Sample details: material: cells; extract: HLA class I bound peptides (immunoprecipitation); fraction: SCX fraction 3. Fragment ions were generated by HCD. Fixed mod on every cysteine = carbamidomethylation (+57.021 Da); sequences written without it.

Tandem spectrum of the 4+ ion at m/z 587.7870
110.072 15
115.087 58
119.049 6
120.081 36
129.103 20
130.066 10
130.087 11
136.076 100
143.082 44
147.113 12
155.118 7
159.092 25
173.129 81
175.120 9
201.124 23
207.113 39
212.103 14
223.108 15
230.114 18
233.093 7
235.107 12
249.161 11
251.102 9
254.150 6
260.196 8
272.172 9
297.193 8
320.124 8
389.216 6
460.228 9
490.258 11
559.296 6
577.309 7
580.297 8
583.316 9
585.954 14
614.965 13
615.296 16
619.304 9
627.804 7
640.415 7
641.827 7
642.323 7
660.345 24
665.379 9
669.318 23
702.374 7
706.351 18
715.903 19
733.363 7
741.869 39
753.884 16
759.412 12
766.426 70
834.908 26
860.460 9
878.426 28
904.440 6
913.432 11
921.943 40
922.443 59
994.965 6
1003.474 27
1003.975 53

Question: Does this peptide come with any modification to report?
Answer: No, none.

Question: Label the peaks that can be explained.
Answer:
147.113 → y1
389.216 → y4
490.258 → y5
619.304 → y6
577.309 → y10^2+
641.827 → y11^2+
706.351 → y12^2+
741.869 → y13^2+
834.908 → y14^2+
878.426 → y15^2+
585.954 → y15^3+
921.943 → y16^2+
614.965 → y16^3+
1003.474 → y17^2+
669.318 → y17^3+
143.082 → b2
230.114 → b3
129.103 → y1-H2O
130.087 → y1-NH3
733.363 → y13-NH3^2+
913.432 → y16-NH3^2+
994.965 → y17-NH3^2+
212.103 → b3-H2O
115.087 → a2
173.129 → int. SI-CO
201.124 → int. SI
223.108 → int. YS-CO
233.093 → int. YS-H2O
251.102 → int. YS
110.072 → immonium H
136.076 → immonium Y
159.092 → immonium W
615.296 → y16^3+ isotope
642.323 → y11^2+ isotope
922.443 → y16^2+ isotope
1003.975 → y17^2+ isotope

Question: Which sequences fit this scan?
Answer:
1) AASIYSSWAEEQRHLETGGQK (confidence 0.99)

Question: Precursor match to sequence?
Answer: theoretical_mz=587.7871; error=-0.2 ppm.

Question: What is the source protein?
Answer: Golgi-specific brefeldin A-resistance guanine nucleotide exchange factor 1 (GBF1, Q92538), residues 1510 to 1530.

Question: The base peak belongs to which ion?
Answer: mz=136.076; ion=immonium Y; description=the immonium ion of tyrosine